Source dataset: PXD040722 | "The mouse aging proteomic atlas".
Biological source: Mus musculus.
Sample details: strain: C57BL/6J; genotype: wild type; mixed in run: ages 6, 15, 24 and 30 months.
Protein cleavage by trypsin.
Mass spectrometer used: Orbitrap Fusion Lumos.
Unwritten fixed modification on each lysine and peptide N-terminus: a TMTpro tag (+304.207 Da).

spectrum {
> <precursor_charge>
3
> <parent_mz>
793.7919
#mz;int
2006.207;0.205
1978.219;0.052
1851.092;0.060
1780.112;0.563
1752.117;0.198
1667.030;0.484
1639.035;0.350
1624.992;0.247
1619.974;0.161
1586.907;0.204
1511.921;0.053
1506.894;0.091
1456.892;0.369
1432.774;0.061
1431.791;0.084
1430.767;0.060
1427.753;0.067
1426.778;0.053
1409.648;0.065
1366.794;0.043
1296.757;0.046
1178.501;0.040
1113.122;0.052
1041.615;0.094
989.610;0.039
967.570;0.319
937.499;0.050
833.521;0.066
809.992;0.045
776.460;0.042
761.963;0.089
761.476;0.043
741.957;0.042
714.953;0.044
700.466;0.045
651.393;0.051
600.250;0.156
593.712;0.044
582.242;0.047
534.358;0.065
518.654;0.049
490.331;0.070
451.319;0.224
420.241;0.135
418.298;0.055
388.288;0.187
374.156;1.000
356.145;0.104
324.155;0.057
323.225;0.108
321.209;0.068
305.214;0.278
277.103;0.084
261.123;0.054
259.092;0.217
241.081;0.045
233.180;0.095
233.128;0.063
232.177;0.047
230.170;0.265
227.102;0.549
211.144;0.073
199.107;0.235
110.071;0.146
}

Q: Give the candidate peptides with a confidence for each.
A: DKDGKPLLPEPEE 99%

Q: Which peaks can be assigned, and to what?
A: internal PE-28 = 199.107; internal PL = 211.144; internal PE = 227.102; y2-18 = 259.092; y2 = 277.103; whole tag = 305.214; internal PEP = 324.155; y3-18 = 356.145; y3 = 374.156; b1 = 420.241; internal GK = 490.331; y5-18 = 582.242; y5 = 600.250; internal GKPL = 700.466; b3 = 967.570; b5 = 1456.892; a7 = 1639.035; b7 = 1667.030; a8 = 1752.117; b8 = 1780.112; a10 = 1978.219; b10 = 2006.207

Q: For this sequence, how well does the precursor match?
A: The expected m/z is 793.7911, making the error +1.0 ppm.

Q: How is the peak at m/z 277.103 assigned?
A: m/z 277.103 is y2: the last 2 residues (EE), charge 1+.

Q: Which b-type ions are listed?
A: b1, b3, b5, b7, b8 and b10.

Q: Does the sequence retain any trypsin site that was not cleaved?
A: Missed cleavage count: 1; located after K2.